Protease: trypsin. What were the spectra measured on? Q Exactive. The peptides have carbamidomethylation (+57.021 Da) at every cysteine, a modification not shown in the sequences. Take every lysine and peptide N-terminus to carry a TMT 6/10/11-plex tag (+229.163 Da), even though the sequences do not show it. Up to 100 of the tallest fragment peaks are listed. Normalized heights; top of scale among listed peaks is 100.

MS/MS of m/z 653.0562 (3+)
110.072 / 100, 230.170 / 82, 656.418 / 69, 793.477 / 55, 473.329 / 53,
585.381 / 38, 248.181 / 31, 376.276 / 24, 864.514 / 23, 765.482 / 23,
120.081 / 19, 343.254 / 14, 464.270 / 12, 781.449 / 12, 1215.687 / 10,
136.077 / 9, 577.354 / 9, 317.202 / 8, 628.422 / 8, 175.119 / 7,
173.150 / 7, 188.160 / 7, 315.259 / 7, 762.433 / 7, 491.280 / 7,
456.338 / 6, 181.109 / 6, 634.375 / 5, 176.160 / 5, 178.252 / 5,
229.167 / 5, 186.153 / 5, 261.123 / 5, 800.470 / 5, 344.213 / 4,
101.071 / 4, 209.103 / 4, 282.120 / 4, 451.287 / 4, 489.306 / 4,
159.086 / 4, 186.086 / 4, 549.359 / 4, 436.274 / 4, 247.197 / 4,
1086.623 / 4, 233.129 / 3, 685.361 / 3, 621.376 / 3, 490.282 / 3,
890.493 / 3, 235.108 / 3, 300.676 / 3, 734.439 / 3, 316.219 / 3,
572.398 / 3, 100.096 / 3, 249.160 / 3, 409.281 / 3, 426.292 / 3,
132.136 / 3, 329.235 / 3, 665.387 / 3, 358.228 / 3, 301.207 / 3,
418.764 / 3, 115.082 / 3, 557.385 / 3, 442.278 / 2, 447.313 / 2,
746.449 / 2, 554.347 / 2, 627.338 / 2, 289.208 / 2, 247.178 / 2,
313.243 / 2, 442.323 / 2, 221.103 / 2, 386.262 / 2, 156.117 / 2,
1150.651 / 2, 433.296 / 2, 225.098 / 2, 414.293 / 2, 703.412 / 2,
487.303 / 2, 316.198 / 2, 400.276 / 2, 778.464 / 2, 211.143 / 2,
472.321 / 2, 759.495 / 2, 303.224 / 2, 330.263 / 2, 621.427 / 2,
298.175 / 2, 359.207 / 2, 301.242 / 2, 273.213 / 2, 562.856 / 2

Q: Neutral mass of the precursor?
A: M = (m/z − 1.00728) × 3 = 1956.147 Da.

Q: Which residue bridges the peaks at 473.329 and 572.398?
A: It works out to 99.069, which fits valine (V) (residue mass 99.068).

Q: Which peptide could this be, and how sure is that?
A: LLEAHALYASSVPK (high)

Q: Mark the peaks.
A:
  110.072 Imm-H
  230.170 intact tag
  656.418 b4
  793.477 b5
  473.329 y2
  585.381 b3
  376.276 y1
  864.514 b6
  765.482 a5
  343.254 b1
  136.077 Imm-Y
  628.422 a4
  315.259 a1
  456.338 b2
  181.109 internal AH-CO
  800.470 y6-NH3
  209.103 internal AH
  489.306 b7++
  235.108 internal YA
  572.398 y3
  557.385 a3